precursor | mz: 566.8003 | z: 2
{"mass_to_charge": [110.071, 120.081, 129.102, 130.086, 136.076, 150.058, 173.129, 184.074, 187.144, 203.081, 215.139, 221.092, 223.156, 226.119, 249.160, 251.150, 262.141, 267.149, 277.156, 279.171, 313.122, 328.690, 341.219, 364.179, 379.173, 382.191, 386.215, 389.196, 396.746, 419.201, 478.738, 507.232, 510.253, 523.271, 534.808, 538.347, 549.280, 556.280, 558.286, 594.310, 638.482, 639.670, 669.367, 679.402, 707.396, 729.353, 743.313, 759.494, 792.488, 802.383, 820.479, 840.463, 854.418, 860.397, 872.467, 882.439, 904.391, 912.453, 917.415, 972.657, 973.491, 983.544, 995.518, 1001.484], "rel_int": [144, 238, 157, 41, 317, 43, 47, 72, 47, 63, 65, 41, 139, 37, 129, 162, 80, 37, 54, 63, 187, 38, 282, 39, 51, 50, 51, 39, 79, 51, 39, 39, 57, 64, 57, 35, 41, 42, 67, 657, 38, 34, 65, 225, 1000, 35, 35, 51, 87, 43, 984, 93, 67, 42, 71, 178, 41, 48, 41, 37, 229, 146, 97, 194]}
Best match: RTQHAILYM (almost certain)
Modifications: none
Intensity explained: 54%
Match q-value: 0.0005
Protein match: ATP-dependent RNA helicase DHX29 (DHX29, Q7Z478)
Position in protein: 832-840
Organism: Homo sapiens
Observed mass: 1131.586 Da
Matched peaks:
immonium H	110.07
immonium Y	136.08
y1	150.06
int LY-CO	249.16
b4²⁺	262.14
int LY	277.16
y2	313.12
b3	386.22
b4	523.27
p-NH3²⁺	558.29
b5	594.31
a6	679.40
b6	707.40
a7	792.49
b7	820.48
b8	983.54

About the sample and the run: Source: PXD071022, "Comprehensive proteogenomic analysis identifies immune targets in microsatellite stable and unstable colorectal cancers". Sample species: Homo sapiens. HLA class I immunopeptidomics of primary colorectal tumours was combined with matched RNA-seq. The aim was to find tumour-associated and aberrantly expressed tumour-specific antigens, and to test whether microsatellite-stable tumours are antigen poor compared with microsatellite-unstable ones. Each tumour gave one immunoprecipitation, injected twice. The sample: material: primary tumor tissue (colon); clinical group: gastrointestinal stromal tumor; extract: HLA class I peptides (W6/32 immunoprecipitation). Note that the peptides were measured with no protease digestion. MS/MS acquired on Orbitrap Ascend.